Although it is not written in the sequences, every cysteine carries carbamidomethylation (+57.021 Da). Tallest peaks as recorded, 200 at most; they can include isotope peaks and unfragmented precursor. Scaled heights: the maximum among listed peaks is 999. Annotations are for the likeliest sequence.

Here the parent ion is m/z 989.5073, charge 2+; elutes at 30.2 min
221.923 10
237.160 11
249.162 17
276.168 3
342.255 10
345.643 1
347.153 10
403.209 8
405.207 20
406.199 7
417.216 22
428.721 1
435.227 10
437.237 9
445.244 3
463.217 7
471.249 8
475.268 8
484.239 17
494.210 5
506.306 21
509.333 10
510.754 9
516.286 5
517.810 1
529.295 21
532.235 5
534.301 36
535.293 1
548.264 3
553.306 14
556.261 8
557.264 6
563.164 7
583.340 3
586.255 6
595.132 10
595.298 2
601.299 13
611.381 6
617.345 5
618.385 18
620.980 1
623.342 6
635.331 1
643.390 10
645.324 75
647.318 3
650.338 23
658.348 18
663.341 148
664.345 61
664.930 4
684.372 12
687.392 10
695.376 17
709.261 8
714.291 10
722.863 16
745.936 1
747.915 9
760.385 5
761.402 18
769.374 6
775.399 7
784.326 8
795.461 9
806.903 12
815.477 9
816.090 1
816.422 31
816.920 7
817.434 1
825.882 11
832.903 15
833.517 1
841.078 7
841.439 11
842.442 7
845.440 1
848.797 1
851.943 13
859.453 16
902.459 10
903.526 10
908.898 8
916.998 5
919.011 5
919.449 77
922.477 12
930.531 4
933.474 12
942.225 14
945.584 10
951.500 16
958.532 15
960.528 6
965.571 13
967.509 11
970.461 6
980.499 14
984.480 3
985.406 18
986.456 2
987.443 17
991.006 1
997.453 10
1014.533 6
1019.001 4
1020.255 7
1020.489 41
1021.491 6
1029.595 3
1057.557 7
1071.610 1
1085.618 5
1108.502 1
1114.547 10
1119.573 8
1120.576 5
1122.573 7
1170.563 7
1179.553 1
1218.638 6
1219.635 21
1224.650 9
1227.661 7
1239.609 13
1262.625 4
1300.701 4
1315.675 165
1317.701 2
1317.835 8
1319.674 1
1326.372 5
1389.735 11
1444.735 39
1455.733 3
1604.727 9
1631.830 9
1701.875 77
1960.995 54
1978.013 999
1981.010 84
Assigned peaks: y2 (276.168), y3 (405.207), y8 (919.449), y9 (1020.489), y9^2 (510.754), y10 (1119.573), y11 (1218.638), y12 (1315.675), y12^2 (658.348), y13 (1444.735), y13^2 (722.863), y16 (1701.875), b4 (435.227), b5 (534.301), b6 (663.341), b7 (760.385), b8 (859.453), b9 (958.532), y11-NH3^2 (601.299), y15-H2O^2 (806.903), b4-H2O (417.216), b5-H2O (516.286), b6-H2O (645.324), b8-H2O (841.439), a2 (249.162), a9 (930.531), precursor-H2O^2 (980.499), precursor (1978.013), b6 iso1 (664.345), b8-H2O iso1 (842.442), y9 iso1 (1021.491), y10 iso1 (1120.576)
Rank 1: YLASVEPVVTSDQLAETR
Assignment confidence: 90%
Alternatives: none found
Mods: none
Chemical formula: C86H140N22O31
Calculated monoisotopic mass: 1977.0055 Da
Explained intensity: 66%
Cleavages seen: 10 of 17
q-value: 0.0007
Observed mass: 1977.000 Da

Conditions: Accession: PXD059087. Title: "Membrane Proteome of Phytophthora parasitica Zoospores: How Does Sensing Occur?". The sample originates from Phytophthora nicotianae. Recorded for this sample: material: zoospore cell body membrane fraction; time: zoospore stage; medium: V8 liquid medium, then 2% water agar for 7 days, zoospores released in water; extract: membrane-enriched (Mem-PER), SDS-PAGE gel band in-gel tryptic digest. Protein digestion was performed with trypsin. The mass spectrometer used for acquisition was timsTOF Pro.